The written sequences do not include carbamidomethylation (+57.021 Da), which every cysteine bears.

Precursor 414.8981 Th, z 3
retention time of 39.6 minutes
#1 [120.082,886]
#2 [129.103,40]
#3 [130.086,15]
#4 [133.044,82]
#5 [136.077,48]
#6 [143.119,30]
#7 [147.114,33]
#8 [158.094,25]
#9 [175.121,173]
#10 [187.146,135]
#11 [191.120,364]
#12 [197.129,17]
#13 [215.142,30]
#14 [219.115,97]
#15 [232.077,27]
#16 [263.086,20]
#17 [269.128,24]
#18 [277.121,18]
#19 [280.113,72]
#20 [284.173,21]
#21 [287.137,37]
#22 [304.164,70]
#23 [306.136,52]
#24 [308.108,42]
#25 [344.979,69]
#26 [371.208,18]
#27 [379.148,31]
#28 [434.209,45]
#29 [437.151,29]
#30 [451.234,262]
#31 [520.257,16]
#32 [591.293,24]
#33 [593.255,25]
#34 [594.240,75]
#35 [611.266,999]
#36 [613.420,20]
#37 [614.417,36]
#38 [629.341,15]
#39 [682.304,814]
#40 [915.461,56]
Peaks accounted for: y1 at 147.114 | y2 at 284.173 | y3 at 371.208 | y8 at 915.461 | b2 at 215.142 | y1-18 at 129.103 | y1-17 at 130.086 | b2-18 at 197.129 | a2 at 187.146
Peptide: ITISETNLSHK
Estimated probability: 90%
Intensity explained: 7%; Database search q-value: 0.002; Observed mass: 1241.672 Da

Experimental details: Digested with trypsin. Setup: Orbitrap Fusion Lumos, HCD.